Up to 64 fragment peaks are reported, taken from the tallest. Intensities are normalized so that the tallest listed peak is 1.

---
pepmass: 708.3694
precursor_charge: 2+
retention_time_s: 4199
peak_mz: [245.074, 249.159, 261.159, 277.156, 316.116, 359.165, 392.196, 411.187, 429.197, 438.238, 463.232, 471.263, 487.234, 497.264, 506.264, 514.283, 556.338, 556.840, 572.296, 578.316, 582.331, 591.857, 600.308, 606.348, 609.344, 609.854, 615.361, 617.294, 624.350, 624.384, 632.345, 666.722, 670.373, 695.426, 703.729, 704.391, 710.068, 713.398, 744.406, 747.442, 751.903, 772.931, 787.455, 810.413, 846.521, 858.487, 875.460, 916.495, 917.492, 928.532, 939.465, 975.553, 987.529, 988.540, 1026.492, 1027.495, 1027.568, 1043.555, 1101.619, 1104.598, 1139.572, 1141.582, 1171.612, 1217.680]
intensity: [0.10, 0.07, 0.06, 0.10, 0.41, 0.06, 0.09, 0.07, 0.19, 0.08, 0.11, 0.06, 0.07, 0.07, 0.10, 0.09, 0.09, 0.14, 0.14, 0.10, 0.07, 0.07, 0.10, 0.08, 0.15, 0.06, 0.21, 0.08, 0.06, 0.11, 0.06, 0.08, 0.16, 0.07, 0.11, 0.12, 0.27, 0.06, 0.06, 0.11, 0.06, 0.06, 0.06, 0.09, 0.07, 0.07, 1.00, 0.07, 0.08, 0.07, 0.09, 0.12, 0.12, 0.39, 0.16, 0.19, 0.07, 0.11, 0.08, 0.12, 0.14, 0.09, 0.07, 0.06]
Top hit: LYLSESFLAMNK (prob. 90%)
PTMs: none; Calculated mass: 1414.7166 Da; Precursor error: +5.4 ppm; Matched intensity: 14%; Bond coverage: 7 of 11; Neutral mass: 1414.724 Da
Peak labels: a2 (249.16) | y2 (261.16) | b2 (277.16) | y3 (392.20) | y4 (463.23) | y7 (810.41) | y8 (939.47) | y9 (1026.49) | y9 iso1 (1027.50) | y10 (1139.57)
Another precursor seems to contribute: LMQDALEPFVPR (2+, m/z 708.37): y5 (615.36) | y6 (744.41) | y9 (1043.56) | y10 (1171.61)

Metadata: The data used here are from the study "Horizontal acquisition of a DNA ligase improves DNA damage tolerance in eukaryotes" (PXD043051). Biological source: Adineta vaga. Sample details: material: whole animal soluble protein extract. Protein cleavage by trypsin. Run on timsTOF Pro.